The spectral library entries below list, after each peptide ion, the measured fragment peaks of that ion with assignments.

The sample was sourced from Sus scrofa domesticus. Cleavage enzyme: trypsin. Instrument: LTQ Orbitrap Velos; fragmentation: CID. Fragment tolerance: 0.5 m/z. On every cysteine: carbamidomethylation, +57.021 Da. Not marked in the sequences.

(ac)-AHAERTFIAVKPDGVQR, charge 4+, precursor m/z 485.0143
457.01: 100
563.13: 64 = y15^3
671.50: 61 = y6
459.35: 59 = y4
520.44: 58 = b9^2
336.39: 58 = y6^2
563.93: 38
609.10: 26 = y16^3
574.36: 25 = y5
672.44: 23 = y6 13C
251.19: 17 = b2
460.36: 16 = y4 13C
428.32: 16 = b7^2
450.52: 14
354.85: 14 = b6^2
521.61: 12
513.46: 11
400.44: 11 = y7^2
415.40: 11
575.28: 10 = y5 13C
558.29: 9
557.26: 9 = y5-17 or y15-18^3
541.82: 8 = y10^2
405.39: 8
493.73: 8
539.46: 8
454.90: 8
615.69: 7 = y11^2
428.96: 7
888.71: 7
213.04: 7
561.28: 7
323.31: 7
1016.73: 7
556.26: 7 = y5-18
414.36: 7
385.02: 7
449.65: 7
542.75: 7
673.40: 7
327.52: 6
303.36: 6 = y2
639.56: 6
855.48: 6 = b7
448.12: 6
175.09: 6 = y1
393.41: 6
461.42: 5
322.18: 5 = b3
799.50: 5 = y7
577.77: 5
252.21: 5
456.21: 5
579.28: 5
1138.77: 5 = b10
429.91: 5
419.40: 5
718.48: 5
576.35: 5
451.69: 5
590.50: 5
457.78: 5
1039.55: 5 = b9
511.29: 5
Est. probability: 99%